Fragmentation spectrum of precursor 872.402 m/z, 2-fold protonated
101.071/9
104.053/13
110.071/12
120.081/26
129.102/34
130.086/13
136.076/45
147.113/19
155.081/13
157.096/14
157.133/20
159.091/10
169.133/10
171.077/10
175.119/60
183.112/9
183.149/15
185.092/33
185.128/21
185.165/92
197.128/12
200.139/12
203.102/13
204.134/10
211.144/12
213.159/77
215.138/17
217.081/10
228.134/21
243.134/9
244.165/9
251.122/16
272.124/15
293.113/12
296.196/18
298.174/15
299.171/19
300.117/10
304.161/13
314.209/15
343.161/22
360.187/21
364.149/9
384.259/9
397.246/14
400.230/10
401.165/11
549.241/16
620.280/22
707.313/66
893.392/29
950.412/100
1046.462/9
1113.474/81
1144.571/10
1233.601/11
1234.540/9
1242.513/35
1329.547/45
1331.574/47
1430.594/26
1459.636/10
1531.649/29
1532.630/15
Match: VLTTSEYGWSANMER [99%]
Elemental formula: C75H114N20O26S
Share of listed intensity explained: 61%
Backbone bonds with an ion: 12 of 14
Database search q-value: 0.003
Residues the ladder does not order: V1-L2, N12-M13
Annotation:
104.053: imm M
136.076: imm Y
159.091: imm W
175.119: y1
185.092: internal TT-H2O
185.165: a2
197.128: internal LT-H2O
203.102: internal TT
213.159: b2
215.138: internal LT
217.081: internal SE
293.113: internal EY
296.196: b3-H2O
304.161: y2
314.209: b3
397.246: b4-H2O
549.241: y4
620.280: y5
707.313: y6
893.392: y7
950.412: y8
1113.474: y9
1242.513: y10
1329.547: y11
1430.594: y12
1531.649: y13

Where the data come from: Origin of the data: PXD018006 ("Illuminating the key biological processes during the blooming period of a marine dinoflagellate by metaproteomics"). Sample from Prorocentrum donghaiense. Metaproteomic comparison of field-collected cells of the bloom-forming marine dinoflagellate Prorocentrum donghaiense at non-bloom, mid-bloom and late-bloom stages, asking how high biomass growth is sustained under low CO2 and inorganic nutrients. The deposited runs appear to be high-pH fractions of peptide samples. Sample conditions: material: cells (field phytoplankton); setting: coastal sea, dinoflagellate bloom area; extract: tryptic peptides, high-pH reversed-phase fraction. Protease for the digest: trypsin. Instrument: Q Exactive HF; fragmentation: HCD.